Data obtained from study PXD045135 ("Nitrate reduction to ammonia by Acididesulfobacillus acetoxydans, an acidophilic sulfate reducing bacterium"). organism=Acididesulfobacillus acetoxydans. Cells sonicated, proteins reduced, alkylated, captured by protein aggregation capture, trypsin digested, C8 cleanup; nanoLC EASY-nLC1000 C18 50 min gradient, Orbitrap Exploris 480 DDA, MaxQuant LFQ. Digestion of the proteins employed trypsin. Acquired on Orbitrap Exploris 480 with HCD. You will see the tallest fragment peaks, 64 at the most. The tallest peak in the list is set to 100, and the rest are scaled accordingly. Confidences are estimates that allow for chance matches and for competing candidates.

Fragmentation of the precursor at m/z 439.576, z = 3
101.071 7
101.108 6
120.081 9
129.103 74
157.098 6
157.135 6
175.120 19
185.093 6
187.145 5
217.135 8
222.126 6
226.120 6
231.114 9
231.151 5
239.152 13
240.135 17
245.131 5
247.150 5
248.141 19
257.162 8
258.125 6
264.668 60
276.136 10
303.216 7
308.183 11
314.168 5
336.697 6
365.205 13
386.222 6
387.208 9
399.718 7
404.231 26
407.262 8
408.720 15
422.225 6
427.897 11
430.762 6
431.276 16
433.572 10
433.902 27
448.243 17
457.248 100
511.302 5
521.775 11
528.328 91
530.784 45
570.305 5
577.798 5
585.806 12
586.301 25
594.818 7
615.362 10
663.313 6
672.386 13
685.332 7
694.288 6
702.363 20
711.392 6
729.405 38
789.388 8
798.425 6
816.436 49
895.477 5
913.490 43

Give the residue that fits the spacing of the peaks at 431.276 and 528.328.
A difference of 97.052 is observed; it matches proline (P), residue mass 97.053.

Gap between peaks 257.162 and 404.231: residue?
The gap equals 147.069 and corresponds to phenylalanine (F), which has a residue mass of 147.068.

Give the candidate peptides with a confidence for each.
  KQFPSGGSPQKR: secure

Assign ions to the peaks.
101.071 immonium Q; 101.108 a1; 120.081 immonium F; 157.098 int PS-CO; 175.120 y1; 185.093 int PS; 217.135 int FP-CO; 226.120 int PQ; 239.152 b2-H2O; 240.135 b2-NH3; 245.131 int FP; 248.141 int QF-CO; 257.162 b2; 264.668 y4++; 276.136 int QF; 303.216 y2; 308.183 y5++; 314.168 b6-H2O++; 336.697 y6++; 365.205 y7++; 386.222 b3-H2O; 387.208 b3-NH3; 399.718 y8-H2O++; 404.231 b3; 408.720 y8++; 431.276 y3; 433.572 precursor-H2O+++; 433.902 precursor-NH3+++; 448.243 y9-H2O++; 457.248 y9++; 511.302 y4-NH3; 521.775 y10-H2O++; 528.328 y4; 530.784 y10++; 570.305 b5-H2O; 585.806 y11-H2O++; 586.301 y11-NH3++; 594.818 y11++; 615.362 y5; 672.386 y6; 685.332 b7-NH3; 702.363 b7; 711.392 y7-H2O; 729.405 y7; 789.388 b8; 798.425 y8-H2O; 816.436 y8; 895.477 y9-H2O; 913.490 y9